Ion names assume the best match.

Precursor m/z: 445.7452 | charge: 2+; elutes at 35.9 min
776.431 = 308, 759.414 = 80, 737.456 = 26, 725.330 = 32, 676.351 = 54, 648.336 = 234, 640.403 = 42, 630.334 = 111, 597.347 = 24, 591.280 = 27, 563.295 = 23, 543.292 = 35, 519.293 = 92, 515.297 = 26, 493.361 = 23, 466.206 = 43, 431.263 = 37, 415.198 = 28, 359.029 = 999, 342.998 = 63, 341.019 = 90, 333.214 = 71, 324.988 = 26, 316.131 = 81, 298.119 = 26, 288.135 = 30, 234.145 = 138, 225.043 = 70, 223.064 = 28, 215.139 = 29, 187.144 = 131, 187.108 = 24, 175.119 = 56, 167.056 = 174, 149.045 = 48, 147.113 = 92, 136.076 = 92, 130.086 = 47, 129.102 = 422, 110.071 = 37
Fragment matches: y1-H2O (129.102), y1-NH3 (130.086), y1 (147.113), a2 (187.144), b2 (215.139), y6 (676.351)
Match: TLAVEETK
ID confidence: 80%
Precursor neutral mass: 889.476 Da
Further peaks fit a co-eluting peptide: IKEWVSK (2+), giving y2 (234.145), y3 (333.214), y4 (519.293), y5 (648.336), y6 (776.431)

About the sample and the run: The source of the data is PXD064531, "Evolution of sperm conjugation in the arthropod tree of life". Sample details: organism: Cuerna striata; material: spermatostyles (pooled from several males); extract: SDS-PAGE gel slice, in-gel tryptic digest; fraction: gel slice 4. For digestion, trypsin was used. Acquisition instrument: Orbitrap Fusion Lumos.